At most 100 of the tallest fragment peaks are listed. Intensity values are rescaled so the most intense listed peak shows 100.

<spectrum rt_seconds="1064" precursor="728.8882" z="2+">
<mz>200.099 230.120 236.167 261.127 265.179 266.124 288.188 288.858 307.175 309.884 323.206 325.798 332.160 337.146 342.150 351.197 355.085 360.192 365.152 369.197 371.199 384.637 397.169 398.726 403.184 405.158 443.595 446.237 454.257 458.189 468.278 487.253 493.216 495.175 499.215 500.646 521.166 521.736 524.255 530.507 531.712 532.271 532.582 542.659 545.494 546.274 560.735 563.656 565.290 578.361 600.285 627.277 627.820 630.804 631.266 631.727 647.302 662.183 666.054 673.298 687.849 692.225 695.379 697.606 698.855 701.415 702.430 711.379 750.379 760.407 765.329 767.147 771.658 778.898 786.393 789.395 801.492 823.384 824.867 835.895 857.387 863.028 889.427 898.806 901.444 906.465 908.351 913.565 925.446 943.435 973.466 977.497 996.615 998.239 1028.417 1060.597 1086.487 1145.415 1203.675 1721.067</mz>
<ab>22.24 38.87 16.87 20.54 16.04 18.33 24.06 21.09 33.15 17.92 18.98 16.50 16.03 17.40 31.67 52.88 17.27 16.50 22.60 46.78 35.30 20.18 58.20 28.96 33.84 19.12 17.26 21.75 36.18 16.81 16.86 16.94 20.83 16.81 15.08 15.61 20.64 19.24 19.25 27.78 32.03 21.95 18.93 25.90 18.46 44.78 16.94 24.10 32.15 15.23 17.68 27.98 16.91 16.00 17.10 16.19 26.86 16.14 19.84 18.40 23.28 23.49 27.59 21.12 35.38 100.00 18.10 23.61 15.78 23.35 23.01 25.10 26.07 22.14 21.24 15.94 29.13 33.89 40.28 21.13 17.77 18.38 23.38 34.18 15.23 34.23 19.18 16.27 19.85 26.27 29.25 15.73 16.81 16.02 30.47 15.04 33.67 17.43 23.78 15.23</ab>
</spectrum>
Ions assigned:
| m/z | ion |
|---|---|
| 701.415 | y7 |
| 913.565 | y9 +IV |
| 1060.597 | y10 +M[+15.9949] |
| 397.169 | b4 |
| 996.615 | y10-CH4SO |
Proposed peptides:
- [-17.0265]-QADVM[+15.9949]IVPGTIVSK [tentative, 60%]
Observed mass: 1455.762 Da

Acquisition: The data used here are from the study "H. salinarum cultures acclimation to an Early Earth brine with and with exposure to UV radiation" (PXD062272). Sample from Halobacterium salinarum NRC-1. The study tests whether acclimation of Halobacterium salinarum to Early Earth and Mars analogue brines changes cell envelope composition and affects how well envelope proteins survive UV irradiation in brine. Cell envelope extracts from control and brine-acclimated cultures were incubated in a chaotropic brine (E2), with or without UV exposure, and their proteins were profiled by LC-MS/MS. Cell envelopes isolated by ultracentrifugation and sucrose gradient; proteins isolated by methanol/chloroform/water extraction, then reduced, alkylated, trypsin-digested and C18-desalted; reversed-phase UHPLC on ESI-Q-TOF (maXis II), positive mode, data-dependent MS/MS. Sample details: strain: NRC-1; material: cell envelope extract; extract: cell envelope proteins, tryptic digest. The proteins underwent trypsin digestion. The peptides were measured on maXis.